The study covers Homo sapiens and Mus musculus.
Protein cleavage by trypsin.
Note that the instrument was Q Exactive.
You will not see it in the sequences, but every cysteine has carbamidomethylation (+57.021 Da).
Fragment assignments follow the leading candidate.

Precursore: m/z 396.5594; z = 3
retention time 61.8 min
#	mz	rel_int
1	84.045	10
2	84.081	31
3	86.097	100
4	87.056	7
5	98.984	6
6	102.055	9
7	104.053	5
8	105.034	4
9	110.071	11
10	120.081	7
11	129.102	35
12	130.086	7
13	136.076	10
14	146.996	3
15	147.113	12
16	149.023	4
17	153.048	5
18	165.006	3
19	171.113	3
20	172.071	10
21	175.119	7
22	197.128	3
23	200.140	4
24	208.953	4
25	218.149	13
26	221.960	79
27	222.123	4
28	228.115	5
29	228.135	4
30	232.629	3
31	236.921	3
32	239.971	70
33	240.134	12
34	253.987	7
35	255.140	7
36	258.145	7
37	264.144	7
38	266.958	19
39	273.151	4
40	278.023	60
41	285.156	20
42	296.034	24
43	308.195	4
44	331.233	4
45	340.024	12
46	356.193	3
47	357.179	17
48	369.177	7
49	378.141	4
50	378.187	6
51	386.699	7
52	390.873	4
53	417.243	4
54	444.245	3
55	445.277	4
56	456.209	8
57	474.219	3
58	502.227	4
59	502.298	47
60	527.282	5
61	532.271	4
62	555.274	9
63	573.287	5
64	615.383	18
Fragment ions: 86.097: imm. L/I | 502.298: y5 | 129.102: y1-H2O | 84.081: imm. K-NH3 | 285.156: internal LGN | 615.383: y6 | 218.149: y2 | 240.134: b2-H2O | 147.113: y1 | 84.045: imm. E-H2O | 102.055: a1 | 555.274: b5-H2O | 456.209: b4-H2O | 369.177: b3-H2O | 130.086: y1-NH3 | 258.145: b2 | 87.056: imm. N | 573.287: b5 | 331.233: y3 | 200.140: y2-H2O | 308.195: y6^2 | 445.277: y4 | 474.219: b4 | 356.193: internal GNLA | 444.245: internal KESV
Suggested sequence: EKESVLGNLAK
Assignment confidence: firm
Modified residues: none
Precursor mass error: +0.5 ppm
Intensity explained: 46%
Backbone bonds with an ion: 8 of 10
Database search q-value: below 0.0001
Neutral mass: 1186.656 Da